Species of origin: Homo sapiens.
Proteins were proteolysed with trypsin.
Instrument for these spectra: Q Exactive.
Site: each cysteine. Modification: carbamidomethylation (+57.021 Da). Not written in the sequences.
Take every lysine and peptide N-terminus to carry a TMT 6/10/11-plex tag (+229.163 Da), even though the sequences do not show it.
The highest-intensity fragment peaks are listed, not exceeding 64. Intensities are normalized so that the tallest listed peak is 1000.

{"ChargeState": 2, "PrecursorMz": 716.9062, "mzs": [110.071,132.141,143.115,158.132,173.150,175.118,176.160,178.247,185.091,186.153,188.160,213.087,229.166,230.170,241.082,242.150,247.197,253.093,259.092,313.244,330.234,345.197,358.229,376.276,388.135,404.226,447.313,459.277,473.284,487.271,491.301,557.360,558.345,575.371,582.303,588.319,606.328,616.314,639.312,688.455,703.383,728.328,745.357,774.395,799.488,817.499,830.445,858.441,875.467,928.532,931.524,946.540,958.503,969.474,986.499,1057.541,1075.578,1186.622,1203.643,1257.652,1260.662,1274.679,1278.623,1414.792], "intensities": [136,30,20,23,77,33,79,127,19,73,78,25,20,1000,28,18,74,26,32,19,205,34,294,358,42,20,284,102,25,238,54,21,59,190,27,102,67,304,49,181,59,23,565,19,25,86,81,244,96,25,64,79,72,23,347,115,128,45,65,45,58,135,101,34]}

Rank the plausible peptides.
QEEELQAK [0.99]

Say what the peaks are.
376.276: y1 | 447.313: y2 | 575.371: y3 | 688.455: y4 | 817.499: y5 | 946.540: y6 | 1075.578: y7 | 358.229: b1 | 487.271: b2 | 616.314: b3 | 745.357: b4 | 858.441: b5 | 986.499: b6 | 1057.541: b7 | 557.360: y3-H2O | 558.345: y3-NH3 | 799.488: y5-H2O | 928.532: y6-H2O | 728.328: b4-NH3 | 969.474: b6-NH3 | 330.234: a1 | 459.277: a2 | 588.319: a3 | 830.445: a5 | 958.503: a6 | 241.082: int. EE-H2O | 242.150: int. LQ | 259.092: int. EE | 388.135: int. EEE | 230.170: tag ion

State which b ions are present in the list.
b1, b2, b3, b4, b5, b6 and b7.

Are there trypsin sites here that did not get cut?
No missed sites.

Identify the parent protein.
Myosin-10 (MYH10, P35580), residues 850 to 857.

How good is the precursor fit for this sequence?
The error is +0.2 ppm, given a calculated m/z of 716.9060.